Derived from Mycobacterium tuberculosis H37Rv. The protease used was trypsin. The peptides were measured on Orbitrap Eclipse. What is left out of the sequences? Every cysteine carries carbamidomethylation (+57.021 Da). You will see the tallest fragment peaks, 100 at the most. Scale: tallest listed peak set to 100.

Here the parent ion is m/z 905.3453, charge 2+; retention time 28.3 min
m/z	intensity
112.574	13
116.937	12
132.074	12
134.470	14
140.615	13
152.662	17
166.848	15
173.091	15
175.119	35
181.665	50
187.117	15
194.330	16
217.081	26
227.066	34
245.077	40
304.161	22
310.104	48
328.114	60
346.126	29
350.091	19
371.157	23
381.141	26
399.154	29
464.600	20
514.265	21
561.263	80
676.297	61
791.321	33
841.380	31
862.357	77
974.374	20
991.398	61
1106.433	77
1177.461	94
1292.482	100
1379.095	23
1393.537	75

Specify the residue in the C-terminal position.
R, that is, arginine.

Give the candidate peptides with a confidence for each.
1. EDTATDADEADDQEER: 99%

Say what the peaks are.
y1 175.119; y2 304.161; y4 561.263; y5 676.297; y6 791.321; y7 862.357; y8 991.398; y9 1106.433; y10 1177.461; y11 1292.482; y12 1393.537; b2 245.077; b3 346.126; y8-NH3 974.374; b2-H2O 227.066; b3-H2O 328.114; b4-H2O 399.154; a2 217.081; int(TA) 173.091